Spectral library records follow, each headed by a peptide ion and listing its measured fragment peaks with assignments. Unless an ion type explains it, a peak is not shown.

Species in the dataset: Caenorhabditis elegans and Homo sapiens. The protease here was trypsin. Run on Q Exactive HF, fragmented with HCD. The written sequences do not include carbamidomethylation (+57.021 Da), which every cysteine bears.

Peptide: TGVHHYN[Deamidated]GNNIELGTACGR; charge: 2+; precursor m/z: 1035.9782
175.120:19 <y1> / 232.141:14 <y2> / 273.135:12 <internal HY-CO> / 275.125:31 <internal HH> / 301.128:15 <internal HY> / 367.208:34 <a4> / 392.172:11 <y3> / 395.204:80 <b4>
463.214:13 <y4> / 504.270:43 <a5> / 514.247:11 <b5-H2O> / 532.263:49 <b5> / 621.274:14 <y6> / 667.333:11 <a6> / 695.324:26 <b6> / 734.362:26 <y7>
810.352:14 <b7> / 838.884:36 <y15^2+> / 863.402:17 <y8> / 907.413:42 <y16^2+> / 1026.964:11 <p-H2O^2+> / 1027.459:43 <p-NH3^2+> / 1090.552:11 <y10> / 1261.589:38 <y12>
1376.625:66 <y13> / 1539.692:100 <y14> / 1676.739:50 <y15>
Confidence: 99%

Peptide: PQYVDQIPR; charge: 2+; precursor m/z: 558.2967
84.045:21 <imm Q-NH3> / 86.097:100 <imm L/I> / 101.072:28 <imm Q> / 136.076:34 <imm Y> / 175.120:23 <y1> / 198.124:31 <a2> / 226.119:100 <b2> / 244.094:10 <internal DQ>
255.147:29 <y2-NH3> / 272.171:32 <y2> / 389.182:17 <b3> / 500.765:27 <y8-H2O^2+> / 513.315:51 <y4> / 628.341:34 <y5> / 727.414:35 <y6> / 890.475:96 <y7>
1001.514:23 <y8-NH3> / 1018.532:22 <y8>
Confidence: 99%

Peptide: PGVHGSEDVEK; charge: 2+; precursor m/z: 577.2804
84.045:18 <imm E-H2O> / 84.081:45 <imm K-NH3> / 102.056:26 <imm E> / 110.072:41 <imm H> / 129.102:65 <y1-H2O> / 130.087:48 <y1-NH3> / 147.113:100 <y1> / 155.081:41 <b2>
254.149:13 <b3> / 258.145:26 <y2-H2O> / 276.155:20 <y2> / 390.171:20 <b8^2+> / 450.706:34 <y8^2+> / 763.352:27 <y7> / 779.338:26 <b8> / 900.403:15 <y8>
Confidence: 99%